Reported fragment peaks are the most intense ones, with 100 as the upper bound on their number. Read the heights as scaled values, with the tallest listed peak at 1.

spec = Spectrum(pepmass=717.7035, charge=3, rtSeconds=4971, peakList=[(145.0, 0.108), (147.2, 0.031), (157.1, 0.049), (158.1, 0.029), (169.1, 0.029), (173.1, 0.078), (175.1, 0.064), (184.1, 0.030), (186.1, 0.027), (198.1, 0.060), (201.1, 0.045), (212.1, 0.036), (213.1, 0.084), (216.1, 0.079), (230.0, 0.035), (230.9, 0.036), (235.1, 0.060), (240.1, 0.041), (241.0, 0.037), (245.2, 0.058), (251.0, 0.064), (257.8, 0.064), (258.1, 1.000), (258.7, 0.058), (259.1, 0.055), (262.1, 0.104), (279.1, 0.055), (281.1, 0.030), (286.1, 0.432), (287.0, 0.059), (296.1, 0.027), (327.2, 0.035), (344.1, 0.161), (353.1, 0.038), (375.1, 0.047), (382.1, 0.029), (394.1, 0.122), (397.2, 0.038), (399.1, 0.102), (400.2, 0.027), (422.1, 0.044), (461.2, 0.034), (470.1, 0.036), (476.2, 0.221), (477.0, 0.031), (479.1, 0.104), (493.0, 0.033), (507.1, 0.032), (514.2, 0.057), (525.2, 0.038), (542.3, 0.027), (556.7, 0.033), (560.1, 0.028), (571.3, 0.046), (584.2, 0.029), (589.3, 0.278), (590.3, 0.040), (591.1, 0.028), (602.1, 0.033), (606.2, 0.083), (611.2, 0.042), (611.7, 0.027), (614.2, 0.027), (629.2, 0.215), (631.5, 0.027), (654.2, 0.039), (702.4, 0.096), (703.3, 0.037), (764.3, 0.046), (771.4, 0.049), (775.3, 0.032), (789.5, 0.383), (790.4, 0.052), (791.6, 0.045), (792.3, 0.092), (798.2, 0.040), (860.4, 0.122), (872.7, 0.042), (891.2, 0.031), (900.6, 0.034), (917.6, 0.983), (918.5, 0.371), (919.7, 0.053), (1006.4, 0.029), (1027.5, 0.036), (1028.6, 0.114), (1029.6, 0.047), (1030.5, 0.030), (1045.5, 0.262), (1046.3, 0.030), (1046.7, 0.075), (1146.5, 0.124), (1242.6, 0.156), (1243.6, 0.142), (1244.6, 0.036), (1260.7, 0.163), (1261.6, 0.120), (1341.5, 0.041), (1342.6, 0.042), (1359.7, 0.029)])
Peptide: GDLLDDYVNTQGASLLTLSR (prob. 99%)
Chemical formula: C92H151N25O34
Intensity explained: 68%
Bonds covered: 18 of 19
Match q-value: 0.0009
Observed mass: 2150.089 Da
Labelled peaks: a2 (145.0) | b2 (173.1) | y1 (175.1) | a3 (258.1) | y2 (262.1) | b3 (286.1) | y3 (375.1) | b4 (399.1) | b4 isotope (400.2) | y4 (476.2) | y4 isotope (477.0) | b5 (514.2) | y5-H2O (571.3) | y5 (589.3) | y5 isotope (590.3) | b6-H2O (611.2) | b6 (629.2) | y6 (702.4) | y6 isotope (703.3) | y7-H2O (771.4) | y7 (789.5) | y7 isotope (790.4) | b7 (792.3) | y8 (860.4) | y9 (917.6) | y9 isotope (918.5) | y10-NH3 (1028.6) | y10-NH3 isotope (1029.6) | y10 (1045.5) | y11 (1146.5) | y12-H2O (1242.6) | y12-H2O isotope (1243.6) | y12 (1260.7) | y12 isotope (1261.6) | y13 (1359.7)

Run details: Proteins were cut into peptides with trypsin. The peptide ions were fragmented by HCD. The fragment scans are low resolution (about ±0.5 m/z).